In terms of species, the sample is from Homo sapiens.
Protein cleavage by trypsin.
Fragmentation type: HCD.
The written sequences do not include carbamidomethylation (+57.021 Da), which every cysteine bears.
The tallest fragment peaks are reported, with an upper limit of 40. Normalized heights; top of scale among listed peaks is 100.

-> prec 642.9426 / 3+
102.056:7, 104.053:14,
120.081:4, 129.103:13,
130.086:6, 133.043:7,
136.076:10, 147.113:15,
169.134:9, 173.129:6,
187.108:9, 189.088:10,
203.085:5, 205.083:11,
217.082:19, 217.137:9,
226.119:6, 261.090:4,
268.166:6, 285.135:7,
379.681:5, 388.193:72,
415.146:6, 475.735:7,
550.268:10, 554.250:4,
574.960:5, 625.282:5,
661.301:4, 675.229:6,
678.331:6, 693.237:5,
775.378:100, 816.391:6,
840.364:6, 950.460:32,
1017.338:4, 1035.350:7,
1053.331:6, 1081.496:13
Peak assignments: {"y1+": 147.11, "y5+": 550.27, "y6+": 678.33, "y7+": 775.38, "y7++": 388.19, "b2+": 217.08, "b6+": 693.24, "y1-H2O+": 129.10, "y1-NH3+": 130.09, "y6-NH3+": 661.30, "y7-NH3++": 379.68, "b4-H2O+": 415.15, "b6-H2O+": 675.23, "a2+": 189.09, "int(PQ)": 226.12, "int(EM)": 261.09, "E immonium": 102.06, "M immonium": 104.05}
Leading candidate: SESEMETDSGVPQNTGMK
Chance of being right: 90%
Runners-up: none
Modified residues: none | Molecular formula: C75H123N21O34S2 | Precursor mass error: +4.0 ppm | Backbone bonds with an ion: 6 of 17 | From protein: La-related protein 7 (LARP7, Q4G0J3) | Location: 411-428 | Measured neutral mass: 1925.806 Da